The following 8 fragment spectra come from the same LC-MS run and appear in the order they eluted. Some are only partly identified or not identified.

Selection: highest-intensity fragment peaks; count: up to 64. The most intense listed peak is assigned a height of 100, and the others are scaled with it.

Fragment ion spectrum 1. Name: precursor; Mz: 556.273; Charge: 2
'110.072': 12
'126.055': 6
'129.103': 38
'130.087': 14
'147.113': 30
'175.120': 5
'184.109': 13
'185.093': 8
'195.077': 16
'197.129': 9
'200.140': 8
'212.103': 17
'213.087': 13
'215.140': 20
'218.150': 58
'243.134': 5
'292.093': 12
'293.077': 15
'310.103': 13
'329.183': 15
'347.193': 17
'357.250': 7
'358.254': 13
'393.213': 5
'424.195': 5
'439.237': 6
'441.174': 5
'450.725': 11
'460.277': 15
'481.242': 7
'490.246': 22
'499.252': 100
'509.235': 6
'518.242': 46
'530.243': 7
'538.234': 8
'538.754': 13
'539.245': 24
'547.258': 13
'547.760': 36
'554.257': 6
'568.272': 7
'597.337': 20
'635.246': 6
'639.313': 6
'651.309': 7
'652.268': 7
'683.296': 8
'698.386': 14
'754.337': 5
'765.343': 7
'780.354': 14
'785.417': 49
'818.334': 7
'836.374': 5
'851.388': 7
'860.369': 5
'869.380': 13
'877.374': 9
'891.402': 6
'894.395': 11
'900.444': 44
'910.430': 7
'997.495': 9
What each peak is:
ion	m/z
imm. H	110.072
y1-18	129.103
y1-17	130.087
y1	147.113
a2	184.109
internal PD-28	185.093
b2-17	195.077
y2-18	200.140
b2	212.103
internal PD	213.087
internal IE-28	215.140
y2	218.150
internal IE	243.134
b3-17	310.103
y3-18	329.183
y3	347.193
y7^2	393.213
internal DSTH	441.174
y8^2	450.725
y4	460.277
internal THIE	481.242
y9-18^2	490.246
y9^2	499.252
prec-17^2	547.760
y5	597.337
b6-17	635.246
internal PDSTHI	651.309
b6	652.268
y6	698.386
y7	785.417
b8-17	877.374
b8	894.395
y8	900.444
y9	997.495
Peptide: NPDSTHIEAK
ID confidence: high
Alternatives: none

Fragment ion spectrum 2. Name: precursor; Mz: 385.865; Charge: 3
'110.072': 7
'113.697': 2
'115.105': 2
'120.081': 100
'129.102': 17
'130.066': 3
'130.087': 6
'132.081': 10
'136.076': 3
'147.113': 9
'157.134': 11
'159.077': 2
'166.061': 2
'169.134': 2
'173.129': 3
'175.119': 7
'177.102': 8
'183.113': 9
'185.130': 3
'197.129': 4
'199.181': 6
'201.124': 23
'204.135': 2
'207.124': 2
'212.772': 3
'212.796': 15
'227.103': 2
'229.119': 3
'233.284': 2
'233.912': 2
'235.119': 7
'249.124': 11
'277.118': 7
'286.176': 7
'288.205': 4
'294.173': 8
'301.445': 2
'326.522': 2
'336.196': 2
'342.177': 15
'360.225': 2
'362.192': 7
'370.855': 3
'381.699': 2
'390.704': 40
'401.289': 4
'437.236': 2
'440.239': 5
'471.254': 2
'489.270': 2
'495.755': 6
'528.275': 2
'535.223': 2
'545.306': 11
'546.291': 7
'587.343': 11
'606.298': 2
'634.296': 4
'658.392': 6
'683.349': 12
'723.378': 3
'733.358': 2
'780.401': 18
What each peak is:
ion	m/z
imm. H	110.072
imm. F	120.081
y1-18	129.102
y1-17	130.087
y1	147.113
internal VP-28	169.134
internal VP	197.129
internal EV-28	201.124
internal EV	229.119
a2	249.124
b2	277.118
y5^2	342.177
y3	360.225
y6-18^2	381.699
y6^2	390.704
y7^2	440.239
y4-18	471.254
y4	489.270
y8-18^2	495.755
internal PH(cam)ENV	634.296
y5	683.349
y6	780.401
Peptide: FEVPH(cam)ENVK
ID confidence: low
Alternatives: FEVPHE(cam)NVK (very low)
These differ only in where the modification sits.

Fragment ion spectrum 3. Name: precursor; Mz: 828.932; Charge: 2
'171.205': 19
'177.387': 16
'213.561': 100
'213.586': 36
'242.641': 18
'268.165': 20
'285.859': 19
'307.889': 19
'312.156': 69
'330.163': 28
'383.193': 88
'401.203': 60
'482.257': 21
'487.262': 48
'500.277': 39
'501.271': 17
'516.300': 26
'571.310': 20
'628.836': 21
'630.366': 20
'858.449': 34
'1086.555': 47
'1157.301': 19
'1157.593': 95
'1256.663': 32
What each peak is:
ion	m/z
b3-18	312.156
b3	330.163
b4-18	383.193
b4	401.203
b5-18	482.257
y4	487.262
b5	500.277
b6	571.310
y11^2	628.836
y7	858.449
y9	1086.555
y10	1157.593
y11	1256.663
Peptide: (fo)-SITAVAEVNEKPNTR
ID confidence: low
Alternatives: none

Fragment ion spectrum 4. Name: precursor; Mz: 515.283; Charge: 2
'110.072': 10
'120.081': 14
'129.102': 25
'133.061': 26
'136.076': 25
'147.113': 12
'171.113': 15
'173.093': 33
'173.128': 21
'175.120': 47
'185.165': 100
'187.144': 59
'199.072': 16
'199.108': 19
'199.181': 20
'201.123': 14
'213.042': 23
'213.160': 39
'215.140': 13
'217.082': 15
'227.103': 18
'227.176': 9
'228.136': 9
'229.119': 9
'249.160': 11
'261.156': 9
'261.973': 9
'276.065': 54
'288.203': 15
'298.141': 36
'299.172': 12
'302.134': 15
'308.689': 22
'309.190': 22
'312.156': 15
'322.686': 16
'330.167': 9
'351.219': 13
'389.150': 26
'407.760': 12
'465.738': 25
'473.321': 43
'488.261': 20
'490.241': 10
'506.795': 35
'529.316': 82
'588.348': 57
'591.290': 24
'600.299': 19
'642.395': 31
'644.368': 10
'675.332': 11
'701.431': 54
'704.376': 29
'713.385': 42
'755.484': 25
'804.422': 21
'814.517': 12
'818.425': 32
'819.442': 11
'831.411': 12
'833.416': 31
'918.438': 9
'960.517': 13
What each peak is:
ion	m/z
y1-18	129.102
y1	147.113
y2	261.156
b4	299.172
y5-18	600.299
y6-18	713.385
Peptide: IAGGIDLENK
ID confidence: low
Alternatives: none

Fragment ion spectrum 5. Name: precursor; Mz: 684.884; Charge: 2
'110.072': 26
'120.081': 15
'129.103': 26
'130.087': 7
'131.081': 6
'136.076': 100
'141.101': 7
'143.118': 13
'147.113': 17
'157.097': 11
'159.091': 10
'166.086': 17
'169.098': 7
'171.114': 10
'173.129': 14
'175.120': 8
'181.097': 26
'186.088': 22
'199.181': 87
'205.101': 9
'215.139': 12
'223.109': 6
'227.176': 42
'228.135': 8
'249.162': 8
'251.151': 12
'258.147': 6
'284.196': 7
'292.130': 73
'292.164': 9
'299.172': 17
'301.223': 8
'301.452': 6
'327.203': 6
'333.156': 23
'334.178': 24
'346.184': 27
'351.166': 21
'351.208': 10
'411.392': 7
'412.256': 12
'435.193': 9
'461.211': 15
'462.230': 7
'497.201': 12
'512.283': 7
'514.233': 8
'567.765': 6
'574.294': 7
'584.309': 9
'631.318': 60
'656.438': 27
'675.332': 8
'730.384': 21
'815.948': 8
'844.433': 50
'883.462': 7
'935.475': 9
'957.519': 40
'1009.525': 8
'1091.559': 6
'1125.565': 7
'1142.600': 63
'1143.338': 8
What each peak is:
ion	m/z
y1	175.120
a2	199.181
b2	227.176
b3	284.196
internal IGQ	299.172
internal LNV	327.203
y3	346.184
b4	412.256
y4	461.211
y5	574.294
y6	631.318
y7	730.384
y8	844.433
y9	957.519
y11-17	1125.565
y11	1142.600
Peptide: LIGQLNVGIN(deam)GNR
ID confidence: high
Alternatives: none

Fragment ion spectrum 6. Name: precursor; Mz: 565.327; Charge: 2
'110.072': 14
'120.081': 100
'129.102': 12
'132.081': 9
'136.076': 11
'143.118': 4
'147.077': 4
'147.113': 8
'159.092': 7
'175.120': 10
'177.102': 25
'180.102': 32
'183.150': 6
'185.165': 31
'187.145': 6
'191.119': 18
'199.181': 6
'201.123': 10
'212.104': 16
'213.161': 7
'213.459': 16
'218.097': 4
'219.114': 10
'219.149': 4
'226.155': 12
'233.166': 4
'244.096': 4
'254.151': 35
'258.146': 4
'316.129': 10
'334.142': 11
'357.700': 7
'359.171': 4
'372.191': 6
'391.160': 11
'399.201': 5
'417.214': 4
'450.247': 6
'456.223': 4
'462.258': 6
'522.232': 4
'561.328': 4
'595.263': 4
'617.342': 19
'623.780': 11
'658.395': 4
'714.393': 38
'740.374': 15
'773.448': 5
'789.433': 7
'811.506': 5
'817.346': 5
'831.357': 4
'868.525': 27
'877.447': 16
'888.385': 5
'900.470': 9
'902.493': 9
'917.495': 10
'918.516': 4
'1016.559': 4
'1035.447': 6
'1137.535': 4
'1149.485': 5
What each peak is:
ion	m/z
y1-18	129.102
y1	147.113
a2	185.165
b2	213.161
y8-18^2	450.247
y4	462.258
y5	561.328
y7	789.433
y8-17	900.470
y8	917.495
y9	1016.559
Peptide: LVQDLVDSIK
ID confidence: low
Alternatives: LVQDLVDSLK (low)
Mass alone cannot separate the I and L versions.

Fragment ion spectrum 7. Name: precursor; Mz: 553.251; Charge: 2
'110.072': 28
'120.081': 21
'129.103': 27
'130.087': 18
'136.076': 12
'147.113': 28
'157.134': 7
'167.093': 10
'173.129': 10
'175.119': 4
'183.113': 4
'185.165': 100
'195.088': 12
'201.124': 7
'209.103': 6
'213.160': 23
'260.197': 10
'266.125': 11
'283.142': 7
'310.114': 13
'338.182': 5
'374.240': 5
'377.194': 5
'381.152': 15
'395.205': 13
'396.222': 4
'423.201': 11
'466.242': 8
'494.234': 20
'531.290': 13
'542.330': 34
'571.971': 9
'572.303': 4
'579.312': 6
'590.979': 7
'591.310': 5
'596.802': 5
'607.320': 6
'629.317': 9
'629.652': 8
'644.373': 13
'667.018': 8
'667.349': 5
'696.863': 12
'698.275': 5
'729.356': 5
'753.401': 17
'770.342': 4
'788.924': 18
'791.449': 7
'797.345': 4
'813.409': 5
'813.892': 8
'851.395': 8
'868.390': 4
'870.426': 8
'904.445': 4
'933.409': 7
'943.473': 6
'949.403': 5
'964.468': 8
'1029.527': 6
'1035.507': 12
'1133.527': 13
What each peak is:
ion	m/z
imm. F	120.081
a2	129.103
imm. Y	136.076
y1	175.119
y2	338.182
y7	949.403
Peptide: GVDFSFDYR
ID confidence: low
Alternatives: none

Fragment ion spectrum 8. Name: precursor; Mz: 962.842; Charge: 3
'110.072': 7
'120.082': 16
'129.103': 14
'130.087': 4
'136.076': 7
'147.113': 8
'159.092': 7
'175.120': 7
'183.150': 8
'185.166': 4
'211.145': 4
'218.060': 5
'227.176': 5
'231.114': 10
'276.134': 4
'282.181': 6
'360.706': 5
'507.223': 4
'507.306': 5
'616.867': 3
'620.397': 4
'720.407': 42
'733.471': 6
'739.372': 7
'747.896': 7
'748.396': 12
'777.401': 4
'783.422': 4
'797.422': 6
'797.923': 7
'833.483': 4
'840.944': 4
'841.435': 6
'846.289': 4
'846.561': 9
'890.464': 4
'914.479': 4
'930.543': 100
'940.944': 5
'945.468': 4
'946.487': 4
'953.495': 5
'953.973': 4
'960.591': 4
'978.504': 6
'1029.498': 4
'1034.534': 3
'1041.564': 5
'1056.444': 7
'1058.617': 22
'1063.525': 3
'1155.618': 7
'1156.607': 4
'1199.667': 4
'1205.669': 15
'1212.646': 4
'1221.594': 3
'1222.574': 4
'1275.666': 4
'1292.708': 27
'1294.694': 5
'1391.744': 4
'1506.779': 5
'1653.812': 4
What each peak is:
ion	m/z
imm. H	110.072
imm. F	120.082
imm. Y	136.076
y1	175.120
internal PI-28	183.150
internal PI	211.145
internal IL	227.176
internal FQ	276.134
internal IPA	282.181
y6^2	360.706
b5	507.306
b12^2	616.867
b6	620.397
y6	720.407
b7	733.471
b14-17^2	739.372
b14^2	747.896
b14^2 M+1	748.396
b15^2	797.422
b15^2 M+1	797.923
y7	833.483
b16^2	840.944
b8	846.561
b17^2	914.479
y8	930.543
b9	960.591
b18^2	978.504
y9-17	1041.564
y9	1058.617
y10	1205.669
y11-17	1275.666
y11	1292.708
y12	1391.744
y13	1506.779
y14	1653.812
Peptide: KAHGILLLNSNAM(ox)DVSFQPIPALTYR selected as M+1
ID confidence: fairly high
Alternatives: none

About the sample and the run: Organism(s): Danio rerio. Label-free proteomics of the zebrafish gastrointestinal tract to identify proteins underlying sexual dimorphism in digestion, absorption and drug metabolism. Sample details: material: gastrointestinal tract. Digestion enzyme: trypsin. Tandem mass spectra were obtained on Q Exactive HF by means of HCD fragmentation.